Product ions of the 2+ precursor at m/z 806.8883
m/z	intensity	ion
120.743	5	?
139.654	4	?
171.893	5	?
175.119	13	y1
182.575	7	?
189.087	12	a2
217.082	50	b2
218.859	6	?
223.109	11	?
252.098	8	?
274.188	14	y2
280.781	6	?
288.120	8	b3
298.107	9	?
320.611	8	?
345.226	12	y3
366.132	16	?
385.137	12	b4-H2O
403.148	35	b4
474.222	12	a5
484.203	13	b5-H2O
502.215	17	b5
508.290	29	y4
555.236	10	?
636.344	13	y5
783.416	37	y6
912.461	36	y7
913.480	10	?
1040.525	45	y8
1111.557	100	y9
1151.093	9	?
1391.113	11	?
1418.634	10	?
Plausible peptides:
* SEADVAQQ(+0.98)FQYAVR: high
PTMs: deamidation on Q8
Calculated mass: 1611.7529 Da
Explained intensity: 77%

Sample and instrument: The sample analysed here came from Homo sapiens. Digestion enzyme: trypsin. Fragmentation technique: HCD.